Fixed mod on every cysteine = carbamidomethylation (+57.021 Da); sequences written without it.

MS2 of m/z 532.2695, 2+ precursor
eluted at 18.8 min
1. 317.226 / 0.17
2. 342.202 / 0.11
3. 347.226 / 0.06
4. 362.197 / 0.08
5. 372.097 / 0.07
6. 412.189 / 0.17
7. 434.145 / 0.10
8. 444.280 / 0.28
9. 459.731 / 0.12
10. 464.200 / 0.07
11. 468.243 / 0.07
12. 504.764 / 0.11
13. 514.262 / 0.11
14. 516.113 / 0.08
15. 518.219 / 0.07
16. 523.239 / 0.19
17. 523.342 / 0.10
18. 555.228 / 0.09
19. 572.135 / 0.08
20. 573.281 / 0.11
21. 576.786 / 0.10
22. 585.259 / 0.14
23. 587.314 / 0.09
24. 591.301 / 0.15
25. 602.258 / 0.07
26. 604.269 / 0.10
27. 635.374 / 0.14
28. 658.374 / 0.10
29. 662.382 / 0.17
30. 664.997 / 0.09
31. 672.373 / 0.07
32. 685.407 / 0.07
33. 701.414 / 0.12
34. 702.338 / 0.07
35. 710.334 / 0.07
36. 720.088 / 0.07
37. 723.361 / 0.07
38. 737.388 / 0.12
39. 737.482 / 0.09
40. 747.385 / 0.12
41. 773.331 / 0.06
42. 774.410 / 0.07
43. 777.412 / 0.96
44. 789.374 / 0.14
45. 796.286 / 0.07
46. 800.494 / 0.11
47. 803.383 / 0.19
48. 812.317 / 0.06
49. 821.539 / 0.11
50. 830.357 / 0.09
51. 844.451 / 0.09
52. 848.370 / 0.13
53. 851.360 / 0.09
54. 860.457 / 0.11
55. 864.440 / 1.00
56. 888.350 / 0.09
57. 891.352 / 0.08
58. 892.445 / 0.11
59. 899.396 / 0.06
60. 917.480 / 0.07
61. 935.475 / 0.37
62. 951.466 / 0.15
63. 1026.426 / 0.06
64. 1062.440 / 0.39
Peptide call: GAASDAFPISK
Est. probability: 0.99
Mods: none
Theoretical neutral mass: 1062.5346 Da
Precursor mass error: -9.5 ppm
Intensity explained: 35%
Cleavages seen: 6 of 10
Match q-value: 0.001
From protein: THIF-type NAD/FAD binding fold domain-containing protein (PDIGIT_LOCUS7589, A0A9W4UHQ6)
Location: 66-76
Peptide ends: one end was not made by the enzyme
Peaks accounted for: y8 at 864.44, y7 at 777.41, y9 at 935.48, y4 at 444.28, y6 at 662.38, y9-NH3²⁺ at 459.73, y9²⁺ at 468.24, b7-H2O at 602.26, y3 at 347.23

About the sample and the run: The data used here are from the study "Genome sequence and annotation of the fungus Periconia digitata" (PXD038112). Source species: Periconia digitata. Experimental condition: strain: Y3 (CNCM I-4278); material: mycelium. The proteins underwent trypsin digestion. Spectra from timsTOF Pro.